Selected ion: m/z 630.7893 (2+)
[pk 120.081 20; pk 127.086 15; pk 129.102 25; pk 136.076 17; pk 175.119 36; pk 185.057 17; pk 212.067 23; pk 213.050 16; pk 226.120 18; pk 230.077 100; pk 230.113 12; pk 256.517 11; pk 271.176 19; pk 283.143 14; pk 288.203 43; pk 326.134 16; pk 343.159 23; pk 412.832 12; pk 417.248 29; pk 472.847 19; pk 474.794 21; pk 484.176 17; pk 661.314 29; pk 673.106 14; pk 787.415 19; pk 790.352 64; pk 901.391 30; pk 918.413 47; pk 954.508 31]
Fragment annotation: 175.12 is y1 +R, 288.20 is y2 +I, 417.25 is y3 +E, 661.31 is y5 +ED, 790.35 is y6 +E, 918.41 is y7 +Q, 230.08 is b2 +DN, 343.16 is b3 +L, 271.18 is y2-NH3, 901.39 is y7-NH3, 212.07 is b2-H2O, 213.05 is b2-NH3, 326.13 is b3-NH3
Matches: {"DNLQEEDEIR": "secure"}
PTMs: none; Precursor mass error: +0.9 ppm; Matched intensity: 62%; Protein: Uncharacterized protein (PTSG_06936, F2UF84); Protein positions: 52-61; Species: Salpingoeca rosetta; Observed mass: 1259.564 Da

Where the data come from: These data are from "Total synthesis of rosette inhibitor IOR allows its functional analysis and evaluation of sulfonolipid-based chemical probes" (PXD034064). Digest: trypsin.